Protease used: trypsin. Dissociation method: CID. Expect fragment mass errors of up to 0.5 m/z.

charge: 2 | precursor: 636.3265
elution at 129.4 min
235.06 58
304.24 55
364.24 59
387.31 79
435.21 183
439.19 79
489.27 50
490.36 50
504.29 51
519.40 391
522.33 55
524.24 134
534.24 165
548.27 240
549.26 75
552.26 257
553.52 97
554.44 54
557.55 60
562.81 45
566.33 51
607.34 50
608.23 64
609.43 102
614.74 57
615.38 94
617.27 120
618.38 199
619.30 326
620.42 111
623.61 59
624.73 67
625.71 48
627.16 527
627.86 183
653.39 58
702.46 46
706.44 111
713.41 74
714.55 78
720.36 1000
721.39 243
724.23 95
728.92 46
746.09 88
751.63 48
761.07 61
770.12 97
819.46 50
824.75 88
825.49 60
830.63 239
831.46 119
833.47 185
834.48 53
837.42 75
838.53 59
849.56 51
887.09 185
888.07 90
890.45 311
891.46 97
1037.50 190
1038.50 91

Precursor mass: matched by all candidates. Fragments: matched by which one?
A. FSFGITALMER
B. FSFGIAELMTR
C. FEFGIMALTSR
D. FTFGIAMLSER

FSFGITALMER, labeled A.

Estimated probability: 0.99
Assignments: 235.06 = b2, 304.24 = y2, 364.24 = b3-H2O, 435.21 = y3, 439.19 = b4, 519.40 = y9 2+, 524.24 = a5, 534.24 = b5-H2O, 548.27 = y4, 549.26 = y4 iso1, 552.26 = b5, 562.81 = y10 2+, 619.30 = y5, 620.42 = y5 iso1, 627.16 = precursor-H2O 2+, 653.39 = b6, 706.44 = b7-H2O, 720.36 = y6, 721.39 = y6 iso1, 724.23 = b7, 819.46 = b8-H2O, 833.47 = y7, 834.48 = y7 iso1, 837.42 = b8, 890.45 = y8, 891.46 = y8 iso1, 1037.50 = y9, 1038.50 = y9 iso1